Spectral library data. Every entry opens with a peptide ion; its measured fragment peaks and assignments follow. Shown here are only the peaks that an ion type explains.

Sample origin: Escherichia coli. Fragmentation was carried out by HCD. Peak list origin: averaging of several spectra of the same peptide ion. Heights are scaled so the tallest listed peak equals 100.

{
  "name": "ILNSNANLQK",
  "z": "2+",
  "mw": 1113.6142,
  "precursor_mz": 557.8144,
  "mz": [84.0446, 84.0810, 86.0966, 87.0555, 101.0710, 129.1022, 130.0862, 147.1126, 199.1803, 227.1751, 242.1498, 257.1607, 258.1441, 275.1712, 299.1714, 341.2182, 388.2551, 502.2986, 573.3352, 687.3751, 774.4111, 871.4267, 888.4510],
  "relInt": [5, 9, 100, 5, 3, 11, 5, 8, 29, 8, 2, 3, 6, 3, 2, 1, 3, 3, 2, 2, 3, 2, 5],
  "label": ["immonium Q-17", "immonium K-17", "immonium L/I", "immonium N", "immonium Q", "y1-18", "y1-17", "y1", "a2", "b2", "int(LQ)", "y2-18", "y2-17", "y2", "int(ANL)", "b3", "y3", "y4", "y5", "y6", "y7", "y8-17", "y8"]
}
Match confidence: 99%

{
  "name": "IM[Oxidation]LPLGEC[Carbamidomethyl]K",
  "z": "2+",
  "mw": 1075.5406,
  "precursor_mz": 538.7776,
  "mz": [102.0553, 104.0530, 129.1022, 130.0863, 147.1127, 197.1285, 261.1267, 307.1437, 493.2040, 703.3428, 816.4267],
  "relInt": [19, 21, 77, 23, 33, 22, 81, 20, 21, 100, 57],
  "label": ["immonium E", "immonium M", "y1-18", "y1-17", "y1", "b2-64", "b2", "y2", "y4", "y6", "y7"]
}
Match confidence: 99%

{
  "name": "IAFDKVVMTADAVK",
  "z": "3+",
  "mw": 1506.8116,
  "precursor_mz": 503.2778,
  "mz": [104.0540, 120.0819, 129.1033, 130.0873, 143.1190, 147.1139, 157.1348, 171.1139, 185.1299, 191.1191, 219.1137, 244.1311, 246.1829, 288.1214, 317.2216, 343.2017, 359.1576, 391.1990, 432.2484, 490.2695, 531.3121, 604.3340, 662.3557, 674.3973, 697.8763, 735.3755, 773.4604, 834.4445, 933.5123],
  "relInt": [21, 41, 100, 15, 12, 36, 90, 9, 47, 12, 8, 34, 14, 6, 19, 7, 11, 11, 11, 23, 12, 37, 12, 13, 17, 43, 6, 61, 32],
  "label": ["immonium M", "immonium F", "y1-18", "y1-17", "int(AV-28)", "y1", "a2", "int(AV)", "b2", "int(AF-28)", "int(AF)", "int(DK)", "y2", "int(TAD)", "y3", "int(DKV)", "int(TADA)", "int(FDK)", "y4", "int(FDKV)", "y10^2+", "y6", "y12^2+", "b6", "y13^2+", "y7", "b7", "y8", "y9"]
}
Match confidence: 99%

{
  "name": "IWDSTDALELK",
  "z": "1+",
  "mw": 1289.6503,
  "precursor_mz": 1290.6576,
  "mz": [129.1022, 147.1127, 159.0914, 185.1284, 260.1965, 272.1763, 288.1187, 300.1719, 302.1135, 314.1709, 356.2197, 371.2292, 375.1506, 389.1467, 389.2389, 401.2034, 415.1973, 419.1418, 429.1981, 502.3228, 573.3600, 688.3868, 700.2881, 718.3018, 771.3265, 876.4658, 884.4121, 902.4236, 991.4925, 1013.4580, 1031.4656, 1144.5525, 1177.5720, 1272.6437],
  "relInt": [19, 23, 23, 15, 58, 19, 14, 38, 17, 27, 10, 38, 26, 13, 34, 15, 41, 12, 19, 68, 100, 32, 11, 26, 28, 52, 12, 29, 29, 14, 38, 9, 13, 20],
  "label": ["y1-18", "y1", "immonium W", "int(AL)", "y2", "a2", "int(TDA)", "b2", "int(WD)", "int(ALE)", "int(LEL)", "y3-18", "int(STDA)", "int(WDS)", "y3", "int(TDAL)", "b3", "int(DSTD)", "int(DALE)", "y4", "y5", "y6", "b6-18", "b6", "b7-18", "y8", "b8-18", "b8", "y9", "b9-18", "b9", "b10", "y10", "parent-18"]
}
Match confidence: 99%